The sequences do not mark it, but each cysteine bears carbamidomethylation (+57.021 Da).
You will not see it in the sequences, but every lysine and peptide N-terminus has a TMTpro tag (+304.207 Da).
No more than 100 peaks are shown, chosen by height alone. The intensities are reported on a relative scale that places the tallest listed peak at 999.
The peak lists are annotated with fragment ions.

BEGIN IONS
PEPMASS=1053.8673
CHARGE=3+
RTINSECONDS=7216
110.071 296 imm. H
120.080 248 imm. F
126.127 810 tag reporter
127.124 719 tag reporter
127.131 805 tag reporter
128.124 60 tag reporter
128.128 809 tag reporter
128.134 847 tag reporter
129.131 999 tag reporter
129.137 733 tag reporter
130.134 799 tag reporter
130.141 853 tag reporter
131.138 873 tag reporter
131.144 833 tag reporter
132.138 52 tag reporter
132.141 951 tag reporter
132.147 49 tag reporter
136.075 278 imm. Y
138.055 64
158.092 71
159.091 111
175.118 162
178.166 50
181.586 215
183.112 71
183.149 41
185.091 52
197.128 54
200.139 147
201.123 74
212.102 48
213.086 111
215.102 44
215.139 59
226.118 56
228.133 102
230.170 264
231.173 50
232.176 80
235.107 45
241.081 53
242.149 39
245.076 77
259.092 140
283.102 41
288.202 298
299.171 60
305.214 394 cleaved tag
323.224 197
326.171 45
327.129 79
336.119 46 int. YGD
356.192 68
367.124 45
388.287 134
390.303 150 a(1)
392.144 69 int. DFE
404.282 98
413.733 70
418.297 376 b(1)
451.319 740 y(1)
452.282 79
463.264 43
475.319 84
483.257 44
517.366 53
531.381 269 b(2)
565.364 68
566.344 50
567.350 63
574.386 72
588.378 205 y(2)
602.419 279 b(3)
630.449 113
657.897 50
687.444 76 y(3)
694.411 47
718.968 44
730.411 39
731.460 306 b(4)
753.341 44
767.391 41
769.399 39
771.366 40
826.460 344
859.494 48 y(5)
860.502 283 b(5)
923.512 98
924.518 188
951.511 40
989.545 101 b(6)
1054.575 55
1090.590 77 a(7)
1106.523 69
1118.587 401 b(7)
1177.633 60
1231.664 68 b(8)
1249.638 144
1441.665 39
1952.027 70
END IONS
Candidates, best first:
1. ILAEEEELYGDFEDLETGDVHK (firm, 99%)
Modifications: only the fixed ones
Theoretical neutral mass: 3158.5793 Da
Protein match: MKIAA0187 protein (Bms1, Q6ZQH0)
Residues: 778-799
Taxon: Mus musculus
Precursor neutral mass: 3158.580 Da
Order not shown by the fragments: Y9-T17, G18-D19

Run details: Taxonomy: Mus musculus. Conditions of this sample: material: chondrocytes; extract: total protein (unenriched); fraction: 12. The proteins were cleaved with trypsin. Spectra were acquired on Orbitrap Fusion Lumos.